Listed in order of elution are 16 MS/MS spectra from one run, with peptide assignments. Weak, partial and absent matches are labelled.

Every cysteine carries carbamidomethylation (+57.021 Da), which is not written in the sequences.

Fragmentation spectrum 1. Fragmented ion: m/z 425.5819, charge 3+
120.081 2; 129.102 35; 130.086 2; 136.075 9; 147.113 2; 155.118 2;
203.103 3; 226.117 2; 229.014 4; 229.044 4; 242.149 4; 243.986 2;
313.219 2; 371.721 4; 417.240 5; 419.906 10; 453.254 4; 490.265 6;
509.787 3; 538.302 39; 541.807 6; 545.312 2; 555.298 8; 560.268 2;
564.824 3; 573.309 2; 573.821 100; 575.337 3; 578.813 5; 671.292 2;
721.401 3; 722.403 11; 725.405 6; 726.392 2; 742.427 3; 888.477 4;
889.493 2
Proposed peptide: KAGLYGLPRRSG
Match confidence: fairly high, 90%
Modifications: none
Source protein: Fatty acid synthase (FASN, P49327)
Peak assignments: [(573.821, "y11(2+)"), (538.302, "y10(2+)"), (419.906, "precursor-NH3(3+)"), (136.075, "immonium Y"), (555.298, "y5-NH3"), (725.405, "y7-NH3"), (242.149, "internal AGL"), (453.254, "y8(2+)"), (371.721, "y7(2+)"), (888.477, "y8-NH3"), (509.787, "y9(2+)"), (564.824, "y11-H2O(2+)"), (742.427, "y7"), (120.081, "b3-H2O(2+)"), (573.309, "b6-NH3")]

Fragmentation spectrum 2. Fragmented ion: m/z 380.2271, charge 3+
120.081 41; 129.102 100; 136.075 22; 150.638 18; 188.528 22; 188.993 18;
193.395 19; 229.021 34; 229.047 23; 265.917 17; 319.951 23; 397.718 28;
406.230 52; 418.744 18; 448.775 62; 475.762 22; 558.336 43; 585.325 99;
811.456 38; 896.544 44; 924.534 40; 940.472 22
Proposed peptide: KNARGQVGLVP
Match confidence: fairly high, 90%
Modifications: none
Source protein: Cytoplasmic protein NCK2 (NCK2, O43639)
Peak assignments: [(448.775, "y9(2+)"), (406.230, "b8(2+)"), (896.544, "y9"), (924.534, "b9"), (811.456, "b8"), (397.718, "b8-NH3(2+)")]

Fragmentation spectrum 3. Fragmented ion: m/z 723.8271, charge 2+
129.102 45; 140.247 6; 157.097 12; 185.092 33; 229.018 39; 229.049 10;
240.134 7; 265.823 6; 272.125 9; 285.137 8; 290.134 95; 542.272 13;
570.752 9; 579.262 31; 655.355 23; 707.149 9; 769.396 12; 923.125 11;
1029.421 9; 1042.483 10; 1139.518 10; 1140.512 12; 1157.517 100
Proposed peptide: KEFHLNESGDPSS
Match confidence: fairly high, 90%
Modifications: none
Peak assignments: [(1157.517, "b10"), (290.134, "y3"), (185.092, "internal PS"), (579.262, "b10(2+)"), (655.355, "b5"), (542.272, "b4"), (769.396, "b6"), (1140.512, "b10-H2O+i"), (157.097, "internal PS-CO"), (1042.483, "b9"), (1139.518, "b10-H2O"), (570.752, "b10-NH3(2+)"), (272.125, "y3-H2O"), (240.134, "b2-H2O")]

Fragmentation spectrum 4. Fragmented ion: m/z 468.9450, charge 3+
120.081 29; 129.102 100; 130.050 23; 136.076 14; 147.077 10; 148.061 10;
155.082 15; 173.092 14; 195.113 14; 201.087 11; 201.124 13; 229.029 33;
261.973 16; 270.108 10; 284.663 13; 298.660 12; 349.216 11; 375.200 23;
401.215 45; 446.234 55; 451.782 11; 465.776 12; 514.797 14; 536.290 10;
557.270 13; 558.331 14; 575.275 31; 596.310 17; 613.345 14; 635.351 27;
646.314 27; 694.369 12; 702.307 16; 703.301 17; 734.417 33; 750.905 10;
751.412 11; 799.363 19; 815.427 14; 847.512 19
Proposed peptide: KDSVKLVVRYTP
Match confidence: fairly high, 90%
Modifications: none
Source protein: Protein lin-7 homolog A (LIN7A, O14910)
Peak assignments: [(734.417, "y6"), (635.351, "y5"), (847.512, "y7"), (558.331, "b5"), (136.076, "immonium Y"), (536.290, "y4")]

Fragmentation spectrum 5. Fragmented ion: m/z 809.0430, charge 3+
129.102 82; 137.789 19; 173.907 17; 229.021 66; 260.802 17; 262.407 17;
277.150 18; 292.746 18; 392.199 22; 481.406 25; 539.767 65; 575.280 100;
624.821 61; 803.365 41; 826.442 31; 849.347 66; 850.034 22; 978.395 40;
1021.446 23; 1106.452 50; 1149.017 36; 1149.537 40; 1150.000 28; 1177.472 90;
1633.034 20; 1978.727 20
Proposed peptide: KNEAIQAAHDAVAQEGQCRVDD
Match confidence: fairly high, 90%
Modifications: only the fixed ones
Source protein: Ubiquitin carboxyl-terminal hydrolase isozyme L1 (UCHL1, P09936)
Peak assignments: [(575.280, "b11(2+)"), (849.347, "y7"), (539.767, "b10(2+)"), (624.821, "b12(2+)"), (1106.452, "y9"), (803.365, "precursor-NH3(3+)"), (978.395, "y8"), (1149.017, "y21(2+)"), (826.442, "b8")]

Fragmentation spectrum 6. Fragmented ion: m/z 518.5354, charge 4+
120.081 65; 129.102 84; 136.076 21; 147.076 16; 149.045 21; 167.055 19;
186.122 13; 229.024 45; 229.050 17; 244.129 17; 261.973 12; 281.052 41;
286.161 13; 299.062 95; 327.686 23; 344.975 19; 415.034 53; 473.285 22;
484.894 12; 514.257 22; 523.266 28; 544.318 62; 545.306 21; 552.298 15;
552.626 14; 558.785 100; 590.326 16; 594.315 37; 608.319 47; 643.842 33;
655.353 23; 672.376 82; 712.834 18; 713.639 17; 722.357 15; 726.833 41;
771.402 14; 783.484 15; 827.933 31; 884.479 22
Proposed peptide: KLRTDSQSEAVAIQAIRNA
Match confidence: fairly high, 90%
Modifications: none
Source protein: Arf-GAP with GTPase, ANK repeat and PH domain-containing protein 2 (AGAP2, Q99490)
Peak assignments: [(558.785, "b10(2+)"), (672.376, "y6"), (544.318, "y5"), (608.319, "b11(2+)"), (643.842, "b12(2+)"), (523.266, "b9(2+)"), (655.353, "y6-NH3"), (473.285, "y4"), (514.257, "b9-H2O(2+)")]

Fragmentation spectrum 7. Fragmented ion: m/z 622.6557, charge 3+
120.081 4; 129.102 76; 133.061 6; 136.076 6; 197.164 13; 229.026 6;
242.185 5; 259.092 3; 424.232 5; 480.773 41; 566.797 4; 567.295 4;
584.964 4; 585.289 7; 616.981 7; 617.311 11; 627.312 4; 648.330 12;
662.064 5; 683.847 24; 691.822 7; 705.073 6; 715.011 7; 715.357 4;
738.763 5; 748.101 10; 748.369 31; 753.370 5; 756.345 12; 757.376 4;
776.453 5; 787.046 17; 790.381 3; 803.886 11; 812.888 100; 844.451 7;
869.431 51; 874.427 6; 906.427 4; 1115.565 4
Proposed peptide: KIEEAYGDVSGLCRRL
Match confidence: fairly high, 90%
Modifications: only the fixed ones
Source protein: Plasma membrane calcium-transporting ATPase 3 (ATP2B3, Q16720)
Peak assignments: [(812.888, "y14(2+)"), (869.431, "y15(2+)"), (480.773, "y8(2+)"), (748.369, "y13(2+)"), (683.847, "y12(2+)"), (648.330, "y11(2+)"), (617.311, "precursor-NH3(3+)+i"), (803.886, "y14-H2O(2+)"), (844.451, "y7-NH3"), (616.981, "precursor-NH3(3+)"), (136.076, "immonium Y"), (242.185, "b2"), (567.295, "y10(2+)+i"), (566.797, "y10(2+)"), (906.427, "b8"), (1115.565, "y10-NH3"), (259.092, "internal EE")]

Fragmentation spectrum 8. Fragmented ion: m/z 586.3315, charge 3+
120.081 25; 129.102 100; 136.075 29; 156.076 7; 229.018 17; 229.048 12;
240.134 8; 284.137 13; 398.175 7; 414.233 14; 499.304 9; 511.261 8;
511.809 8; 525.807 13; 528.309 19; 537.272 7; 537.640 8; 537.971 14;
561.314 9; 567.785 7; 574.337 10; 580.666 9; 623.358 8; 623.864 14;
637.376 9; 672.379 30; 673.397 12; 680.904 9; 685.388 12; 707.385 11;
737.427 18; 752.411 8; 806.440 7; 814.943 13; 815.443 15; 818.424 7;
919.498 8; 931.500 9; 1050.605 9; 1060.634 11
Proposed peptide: KGLDPARVNVPVIGGHAG
Match confidence: fairly high, 90%
Modifications: none
Source protein: Malate dehydrogenase, mitochondrial (MDH2, P40926)
Peak assignments: [(672.379, "y14(2+)"), (737.427, "b15(2+)"), (815.443, "y17(2+)+i"), (414.233, "b4"), (623.864, "b12(2+)"), (525.807, "b10(2+)"), (814.943, "y17(2+)"), (284.137, "y3"), (707.385, "y8"), (574.337, "b11(2+)"), (1050.605, "b10"), (637.376, "internal PARVNV"), (561.314, "internal PVIGGH"), (511.261, "y6"), (398.175, "y5"), (806.440, "y9")]

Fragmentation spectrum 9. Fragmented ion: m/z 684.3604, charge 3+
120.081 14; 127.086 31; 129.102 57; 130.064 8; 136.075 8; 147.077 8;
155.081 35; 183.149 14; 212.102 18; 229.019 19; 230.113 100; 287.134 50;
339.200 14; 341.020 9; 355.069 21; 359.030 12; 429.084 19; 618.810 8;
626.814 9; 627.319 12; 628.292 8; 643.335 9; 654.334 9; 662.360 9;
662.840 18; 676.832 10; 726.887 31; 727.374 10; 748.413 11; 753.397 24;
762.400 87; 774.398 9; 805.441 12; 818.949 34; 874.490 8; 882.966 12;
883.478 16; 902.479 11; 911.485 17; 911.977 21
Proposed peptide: KAPIQWEERNVTAIQGPGG
Match confidence: fairly high, 90%
Modifications: none
Source protein: Isocitrate dehydrogenase [NAD] subunit alpha, mitochondrial (IDH3A, P50213)
Peak assignments: [(230.113, "y3"), (762.400, "b13(2+)"), (287.134, "y4"), (155.081, "internal GP"), (818.949, "b14(2+)"), (127.086, "internal GP-CO"), (726.887, "b12(2+)"), (753.397, "b13-H2O(2+)"), (212.102, "y3-H2O"), (911.485, "b16(2+)"), (339.200, "internal PIQ"), (882.966, "b15(2+)"), (627.319, "b10(2+)+i"), (902.479, "b16-H2O(2+)"), (626.814, "b10(2+)")]

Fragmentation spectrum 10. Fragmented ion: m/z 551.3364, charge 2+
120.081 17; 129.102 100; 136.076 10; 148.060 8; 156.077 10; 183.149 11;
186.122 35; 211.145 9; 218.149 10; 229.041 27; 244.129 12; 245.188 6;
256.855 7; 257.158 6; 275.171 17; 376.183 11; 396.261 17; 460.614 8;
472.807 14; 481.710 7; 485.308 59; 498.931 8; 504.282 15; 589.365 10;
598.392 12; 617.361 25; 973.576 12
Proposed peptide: KDFLIPIGKA
Match confidence: high, 99%
Modifications: none
Source protein: Pyruvate dehydrogenase E1 component subunit beta, mitochondrial (PDHB, P11177)
Peak assignments: [(485.308, "y5"), (617.361, "b5"), (396.261, "internal PIGK"), (275.171, "y3"), (120.081, "immonium F"), (504.282, "b4"), (598.392, "y6"), (973.576, "y9"), (244.129, "b2"), (218.149, "y2")]

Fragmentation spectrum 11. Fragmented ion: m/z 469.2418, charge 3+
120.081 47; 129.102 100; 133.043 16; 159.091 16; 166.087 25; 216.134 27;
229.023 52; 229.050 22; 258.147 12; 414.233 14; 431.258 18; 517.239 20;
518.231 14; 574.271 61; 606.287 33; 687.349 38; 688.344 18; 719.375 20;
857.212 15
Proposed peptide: KAVDCLLDSKWA
Match confidence: fairly high, 90%
Modifications: only the fixed ones
Source protein: Translocation protein SEC62 (SEC62, Q99442)
Peak assignments: [(574.271, "b5"), (687.349, "b6"), (606.287, "y5"), (517.239, "internal DSKW"), (719.375, "y6"), (133.043, "immonium C(cam)"), (159.091, "immonium W"), (414.233, "b4")]

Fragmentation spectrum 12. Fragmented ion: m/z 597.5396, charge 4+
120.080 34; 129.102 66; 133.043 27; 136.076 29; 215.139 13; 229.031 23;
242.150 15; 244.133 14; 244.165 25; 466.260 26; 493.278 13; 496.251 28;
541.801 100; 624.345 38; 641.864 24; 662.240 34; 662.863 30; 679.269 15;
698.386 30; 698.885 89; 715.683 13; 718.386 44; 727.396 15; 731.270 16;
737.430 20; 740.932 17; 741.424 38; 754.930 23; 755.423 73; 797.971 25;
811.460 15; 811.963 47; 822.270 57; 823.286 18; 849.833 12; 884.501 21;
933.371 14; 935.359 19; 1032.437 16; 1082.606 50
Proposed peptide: KDCEECIQLEPTFIKGYTR
Match confidence: high, 99%
Modifications: only the fixed ones
Source protein: Stress-induced-phosphoprotein 1 (STIP1, P31948)
Peak assignments: [(541.801, "y9(2+)"), (822.270, "b6"), (1082.606, "y9"), (718.386, "y12-NH3(2+)"), (624.345, "y5"), (662.240, "b5"), (120.080, "immonium F"), (662.863, "y11(2+)"), (136.076, "immonium Y"), (496.251, "y4"), (133.043, "immonium C(cam)"), (884.501, "y7"), (737.430, "y6"), (935.359, "b7"), (242.150, "internal IQ"), (244.133, "b2"), (493.278, "y8(2+)")]

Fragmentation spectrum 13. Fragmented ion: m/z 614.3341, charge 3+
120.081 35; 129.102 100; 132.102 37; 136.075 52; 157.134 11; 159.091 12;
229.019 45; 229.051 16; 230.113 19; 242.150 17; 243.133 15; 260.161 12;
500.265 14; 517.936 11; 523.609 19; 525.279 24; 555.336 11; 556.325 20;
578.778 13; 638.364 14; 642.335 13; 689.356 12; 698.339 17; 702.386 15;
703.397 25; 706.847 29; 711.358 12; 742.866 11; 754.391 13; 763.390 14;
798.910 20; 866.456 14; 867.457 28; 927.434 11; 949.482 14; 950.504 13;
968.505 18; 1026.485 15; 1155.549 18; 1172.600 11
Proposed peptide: KATSHICEVEKEIALL
Match confidence: high, 99%
Modifications: only the fixed ones
Source protein: CAP-Gly domain-containing linker protein 2 (CLIP2, Q9UDT6)
Peak assignments: [(132.102, "y1"), (706.847, "b12(2+)"), (525.279, "b5"), (798.910, "b14(2+)"), (1155.549, "b10"), (698.339, "b12-NH3(2+)"), (763.390, "b13(2+)"), (638.364, "b6"), (642.335, "b11(2+)"), (754.391, "b13-H2O(2+)"), (927.434, "b8")]

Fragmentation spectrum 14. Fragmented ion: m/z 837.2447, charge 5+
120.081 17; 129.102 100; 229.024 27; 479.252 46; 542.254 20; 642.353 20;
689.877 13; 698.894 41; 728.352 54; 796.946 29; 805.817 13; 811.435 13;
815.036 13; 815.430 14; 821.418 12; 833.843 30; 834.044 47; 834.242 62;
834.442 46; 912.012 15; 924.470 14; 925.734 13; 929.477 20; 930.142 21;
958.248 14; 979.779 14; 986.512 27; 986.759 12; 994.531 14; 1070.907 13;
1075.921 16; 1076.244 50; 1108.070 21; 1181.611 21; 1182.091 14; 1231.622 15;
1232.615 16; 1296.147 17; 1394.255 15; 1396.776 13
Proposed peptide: KLLEGEENRITIPVQTFSNLQIRETSLDTKSVSEGHL
Match confidence: low, 60%
Peak assignments: [(834.242, "precursor-NH3(5+)+2i"), (728.352, "y7"), (834.044, "precursor-NH3(5+)+i"), (479.252, "y9(2+)"), (834.442, "precursor-NH3(5+)+3i"), (698.894, "b12(2+)"), (833.843, "precursor-NH3(5+)"), (796.946, "b14(2+)"), (642.353, "b11(2+)"), (542.254, "y5"), (929.477, "y25(3+)"), (120.081, "immonium F"), (1231.622, "y22(2+)"), (689.877, "b12-H2O(2+)"), (1396.776, "b12"), (821.418, "y22(3+)")]

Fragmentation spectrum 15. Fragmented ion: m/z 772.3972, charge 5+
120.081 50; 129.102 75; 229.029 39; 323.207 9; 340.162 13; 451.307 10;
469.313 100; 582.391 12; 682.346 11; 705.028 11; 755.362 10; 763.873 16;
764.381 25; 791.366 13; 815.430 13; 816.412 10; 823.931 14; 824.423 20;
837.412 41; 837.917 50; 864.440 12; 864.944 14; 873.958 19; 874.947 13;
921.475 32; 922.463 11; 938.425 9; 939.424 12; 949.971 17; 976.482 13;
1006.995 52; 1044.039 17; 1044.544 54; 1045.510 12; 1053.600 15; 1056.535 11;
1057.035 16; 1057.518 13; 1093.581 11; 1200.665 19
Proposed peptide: KASASDGSSFVVARYFPAGNVVNEGFFEENVLPPKK
Match confidence: fairly high, 90%
Modifications: none
Source protein: Golgi-associated plant pathogenesis-related protein 1 (GLIPR2, Q9H4G4)
Peak assignments: [(469.313, "y4"), (129.102, "y1-H2O"), (1044.544, "y19(2+)"), (1006.995, "b20(2+)"), (837.917, "b16(2+)+i"), (120.081, "immonium F"), (837.412, "b16(2+)"), (921.475, "b18(2+)"), (764.381, "b15(2+)+i"), (824.423, "y14(2+)"), (873.958, "y15(2+)"), (1200.665, "y10"), (949.971, "b19(2+)"), (763.873, "b15(2+)"), (1057.035, "b21(2+)+i"), (1053.600, "y9"), (864.944, "y15-H2O(2+)"), (791.366, "b9"), (340.162, "internal PAGN"), (815.430, "y14-H2O(2+)"), (582.391, "y5"), (682.346, "b14(2+)"), (1056.535, "b21(2+)"), (755.362, "b15-NH3(2+)"), (938.425, "b10"), (323.207, "internal PPK")]

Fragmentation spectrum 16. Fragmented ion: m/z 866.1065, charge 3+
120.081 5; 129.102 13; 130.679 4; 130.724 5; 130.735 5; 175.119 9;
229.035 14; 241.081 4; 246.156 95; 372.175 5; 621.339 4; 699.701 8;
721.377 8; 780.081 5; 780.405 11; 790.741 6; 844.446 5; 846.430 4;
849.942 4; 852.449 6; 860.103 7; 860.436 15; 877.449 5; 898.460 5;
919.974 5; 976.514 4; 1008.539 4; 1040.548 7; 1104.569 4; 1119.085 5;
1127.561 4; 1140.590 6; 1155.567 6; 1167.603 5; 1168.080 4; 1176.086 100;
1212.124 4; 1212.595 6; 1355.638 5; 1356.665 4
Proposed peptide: [Acetyl]-SELEQLRQEAEQLRNQIQDAR
Match confidence: fairly high, 90%
Modifications: acetylation on the N-terminus
Source protein: Guanine nucleotide-binding protein subunit beta-4 (GNB4, Q9HAV0)
Peak assignments: [(1176.086, "b19(2+)"), (246.156, "y2"), (860.436, "precursor-NH3(3+)"), (175.119, "y1"), (721.377, "y12(2+)"), (860.103, "precursor-H2O(3+)"), (1155.567, "b9"), (1355.638, "b11"), (780.081, "y19(3+)"), (898.460, "b7"), (372.175, "b3"), (621.339, "y10(2+)"), (241.081, "b2-H2O"), (1104.569, "y18-NH3(2+)"), (849.942, "y14(2+)"), (1127.561, "a9")]

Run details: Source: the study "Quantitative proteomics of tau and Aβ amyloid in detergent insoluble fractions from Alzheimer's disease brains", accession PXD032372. Sampled organism(s): Homo sapiens. Conditions of this sample: material: frontal cortex; clinical group: Alzheimer's disease. Digestion of the proteins employed Lys-N. Fragment spectra were generated by HCD and measured on Orbitrap Eclipse.